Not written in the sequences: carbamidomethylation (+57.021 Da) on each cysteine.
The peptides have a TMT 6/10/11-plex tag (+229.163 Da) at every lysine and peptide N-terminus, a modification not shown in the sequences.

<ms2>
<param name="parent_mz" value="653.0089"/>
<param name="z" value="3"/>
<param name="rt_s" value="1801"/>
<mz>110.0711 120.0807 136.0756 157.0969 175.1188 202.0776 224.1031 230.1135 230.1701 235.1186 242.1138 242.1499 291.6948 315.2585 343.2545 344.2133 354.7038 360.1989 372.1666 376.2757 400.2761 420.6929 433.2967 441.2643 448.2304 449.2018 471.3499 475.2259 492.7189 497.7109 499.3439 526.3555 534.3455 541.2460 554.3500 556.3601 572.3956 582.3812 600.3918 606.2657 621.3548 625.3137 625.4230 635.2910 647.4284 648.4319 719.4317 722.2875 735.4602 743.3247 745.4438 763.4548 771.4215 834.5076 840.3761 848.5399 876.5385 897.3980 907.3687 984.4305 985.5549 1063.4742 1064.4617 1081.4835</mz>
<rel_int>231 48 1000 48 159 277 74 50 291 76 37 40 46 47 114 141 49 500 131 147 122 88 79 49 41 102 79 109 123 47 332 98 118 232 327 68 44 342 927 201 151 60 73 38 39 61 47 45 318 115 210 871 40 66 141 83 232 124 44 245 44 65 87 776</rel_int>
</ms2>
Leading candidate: LGVTYIPSGPHMDGQR, probability 0.99
Modifications: only the fixed ones
Molecular formula: C83[13C]4H138N23[15N]O25S
Theoretical neutral mass: 1956.0090 Da
Precursor mass error: -2.1 ppm
Explained intensity: 79%
Backbone bonds with an ion: 14 of 15
From protein: Type VI secretion system baseplate subunit TssG (EU348_11200, A0A411DN49)
Residues whose order the peaks leave open: G14-Q15
Peak labels:
110.07 immonium H
136.08 immonium Y
157.10 int GV
175.12 y1
224.10 int PSG-18
230.17 whole tag
235.12 int PH
242.11 int PSG
315.26 a1
343.25 b1
360.20 y3
372.17 y6(2+)
400.28 b2
420.69 y7(2+)
449.20 y8(2+)
471.35 a3
475.23 y4
492.72 y9(2+)
499.34 b3
541.25 y10(2+)
572.40 a4
582.38 b4-18
600.39 b4
606.27 y5
735.46 a5
743.32 y6
745.44 b5-18
763.45 b5
840.38 y7
848.54 a6
876.54 b6
897.40 y8
984.43 y9
1063.47 y10-18
1064.46 y10-17
1081.48 y10

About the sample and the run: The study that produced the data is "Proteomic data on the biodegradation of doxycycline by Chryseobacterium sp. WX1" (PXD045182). Origin (species): Chryseobacterium sp. P567. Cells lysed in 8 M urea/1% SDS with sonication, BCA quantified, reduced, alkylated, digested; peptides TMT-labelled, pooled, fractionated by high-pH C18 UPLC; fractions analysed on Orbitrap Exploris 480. Sample conditions: strain: WX1; material: cells; time: 24 h; medium: doxycycline degradation medium. Peptides were produced with trypsin as the protease. Fragment spectra were generated by HCD and measured on Orbitrap Exploris 480.